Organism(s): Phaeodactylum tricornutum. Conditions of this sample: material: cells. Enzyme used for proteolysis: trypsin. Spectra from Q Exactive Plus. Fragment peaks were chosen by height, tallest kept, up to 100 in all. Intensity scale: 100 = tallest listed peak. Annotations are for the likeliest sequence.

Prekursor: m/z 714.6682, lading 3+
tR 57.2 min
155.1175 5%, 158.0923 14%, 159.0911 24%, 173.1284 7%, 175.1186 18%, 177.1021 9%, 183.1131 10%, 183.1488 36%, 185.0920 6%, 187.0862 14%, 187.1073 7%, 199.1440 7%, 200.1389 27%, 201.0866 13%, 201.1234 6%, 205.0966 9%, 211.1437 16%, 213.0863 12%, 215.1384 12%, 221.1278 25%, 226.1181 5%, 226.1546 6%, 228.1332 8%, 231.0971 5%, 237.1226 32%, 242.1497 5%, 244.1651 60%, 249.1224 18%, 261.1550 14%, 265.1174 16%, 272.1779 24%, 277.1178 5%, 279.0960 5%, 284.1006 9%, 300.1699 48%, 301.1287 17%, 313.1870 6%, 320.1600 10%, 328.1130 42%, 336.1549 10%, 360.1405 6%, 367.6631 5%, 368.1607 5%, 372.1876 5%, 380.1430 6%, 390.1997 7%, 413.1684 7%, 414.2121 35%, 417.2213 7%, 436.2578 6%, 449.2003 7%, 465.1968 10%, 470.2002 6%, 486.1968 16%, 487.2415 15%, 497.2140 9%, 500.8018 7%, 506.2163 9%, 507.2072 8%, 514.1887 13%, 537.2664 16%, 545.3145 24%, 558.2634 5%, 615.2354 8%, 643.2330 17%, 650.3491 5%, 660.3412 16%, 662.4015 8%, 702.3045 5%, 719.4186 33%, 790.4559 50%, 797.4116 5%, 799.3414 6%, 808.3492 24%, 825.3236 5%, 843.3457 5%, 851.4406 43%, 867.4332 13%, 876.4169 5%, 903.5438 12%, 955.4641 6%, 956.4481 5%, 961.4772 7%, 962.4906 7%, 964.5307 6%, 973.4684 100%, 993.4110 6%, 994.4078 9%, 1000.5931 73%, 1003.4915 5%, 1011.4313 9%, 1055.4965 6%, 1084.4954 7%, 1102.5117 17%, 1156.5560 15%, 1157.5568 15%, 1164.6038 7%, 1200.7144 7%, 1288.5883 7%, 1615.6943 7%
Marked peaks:
175.1186 y1
417.2213 y4
545.3145 y5
660.3412 y6
876.4169 y8
973.4684 y9
487.2415 y9++
1102.5117 y10
1288.5883 y11
702.3045 y12++
1615.6943 y14
808.3492 y14++
300.1699 b2
414.2121 b3
158.0923 y1-NH3
955.4641 y9-H2O
956.4481 y9-NH3
1084.4954 y10-H2O
799.3414 y14-H2O++
272.1779 a2
328.1130 internal PDD
514.1887 internal PDDW
643.2330 internal PDDWE
159.0911 imm(W)
Ranked matches:
* LWNIPDDWEPTDDKGNAR (prob. 99%)
Share of listed intensity explained: 34%; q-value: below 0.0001; From protein: Coronin (PTTT1_LOCUS38419, A0A8J9SC02); Taxon: Phaeodactylum tricornutum; Precursor neutral mass: 2140.983 Da; Order not fixed by the main ion series: L1-W2, P5-D6, T11-D12, G15-A17